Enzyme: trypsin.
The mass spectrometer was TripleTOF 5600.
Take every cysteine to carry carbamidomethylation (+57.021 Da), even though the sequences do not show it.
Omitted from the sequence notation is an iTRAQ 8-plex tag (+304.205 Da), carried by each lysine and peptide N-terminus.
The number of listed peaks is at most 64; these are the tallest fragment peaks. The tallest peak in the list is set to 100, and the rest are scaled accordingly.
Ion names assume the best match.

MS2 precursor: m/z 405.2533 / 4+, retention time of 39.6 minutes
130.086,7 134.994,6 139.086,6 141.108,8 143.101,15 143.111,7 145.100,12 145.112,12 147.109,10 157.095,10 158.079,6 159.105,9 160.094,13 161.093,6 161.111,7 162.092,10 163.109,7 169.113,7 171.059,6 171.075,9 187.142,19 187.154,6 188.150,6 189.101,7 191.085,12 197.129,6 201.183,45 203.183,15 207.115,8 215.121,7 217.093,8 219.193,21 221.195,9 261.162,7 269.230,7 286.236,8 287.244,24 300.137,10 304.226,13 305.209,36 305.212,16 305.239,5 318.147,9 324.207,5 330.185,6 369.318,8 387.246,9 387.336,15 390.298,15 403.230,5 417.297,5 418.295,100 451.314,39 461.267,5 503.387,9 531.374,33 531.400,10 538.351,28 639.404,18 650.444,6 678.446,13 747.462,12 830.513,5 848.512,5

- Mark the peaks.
    451.314 y1 +K
  538.351 y2 +S
  639.404 y3 +T
  418.295 b1 +L
  531.374 b2 +I
  678.446 b3 +F
  261.162 y2-NH3(2+)
  747.462 b4-H2O
  848.512 b5-H2O
  390.298 a1
  503.387 a2
  650.444 a3
  305.212 intact tag

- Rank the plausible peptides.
  LIFSTITSK (high)

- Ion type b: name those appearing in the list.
  b1, b2 and b3.

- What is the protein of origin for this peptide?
  26S proteasome regulatory subunit 6B (Psmc4, P54775), residues 343 to 351.

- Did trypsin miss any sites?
  No.